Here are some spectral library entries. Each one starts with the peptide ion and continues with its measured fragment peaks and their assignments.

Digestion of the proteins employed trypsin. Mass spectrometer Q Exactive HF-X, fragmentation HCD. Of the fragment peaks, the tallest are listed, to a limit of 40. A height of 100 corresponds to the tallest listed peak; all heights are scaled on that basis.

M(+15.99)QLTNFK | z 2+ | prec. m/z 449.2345
	101.073 17 "Imm-Q"
	104.054 10 "Imm-M"
	110.073 84
	120.083 55 "Imm-F"
	129.104 100 "y1-H2O"
	130.088 45 "y1-NH3"
	136.078 11
	147.115 70 "y1"
	165.071 65
	212.106 17 "b2-CH4SO"
	216.101 12 "TN internal"
	259.078 12 "b2-NH3"
	262.145 21
	273.138 30
	276.104 29 "b2"
	280.134 16
	294.185 38 "y2"
	301.134 27
	335.189 10
	368.166 10
	389.190 13 "b3"
	391.202 11 "y3-NH3"
	399.717 25
	403.234 15
	408.229 28 "y3"
	408.723 12
	417.234 58 "precursor-CH4SO^2"
	431.715 22
	432.205 39
	440.722 23 "precursor-NH3^2"
	505.224 17
	509.278 73 "y4"
	540.269 10
	597.277 18
	611.310 24
	622.365 70 "y5"
	733.397 49 "y6-NH3"
	734.410 13
	750.423 11 "y6"
	760.366 22
Match confidence: very strong, 99%

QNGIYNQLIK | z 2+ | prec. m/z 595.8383
	101.073 20 "a1"
	110.073 11
	120.083 10
	129.104 29 "y1-H2O"
	130.088 22 "y1-NH3"
	136.078 21 "Imm-Y"
	143.120 16
	147.115 43 "y1"
	175.121 7
	181.063 10
	198.090 15
	225.102 13 "b2-H2O"
	226.085 27 "b2-NH3"
	243.112 23 "b2"
	260.200 24 "y2"
	282.122 7 "b3-H2O"
	283.107 22 "b3-NH3"
	300.133 9 "b3"
	350.187 44
	351.170 39
	356.197 10 "NQL internal"
	368.198 22
	373.286 11 "y3"
	395.208 8 "b4-H2O"
	396.193 14 "b4-NH3"
	406.176 15 "YNQ internal"
	501.346 8 "y4"
	519.262 16 "IYNQ internal"
	578.327 9
	586.833 60 "precursor-H2O^2"
	615.393 28 "y5"
	761.431 7 "y6-NH3"
	778.456 100 "y6"
	800.378 17 "b7-H2O"
	801.370 10 "b7-NH3"
	891.538 9 "y7"
	913.464 14 "b8-H2O"
	948.564 33 "y8"
	1026.553 7 "b9-H2O"
	1062.604 8 "y9"
Match confidence: very strong, 99%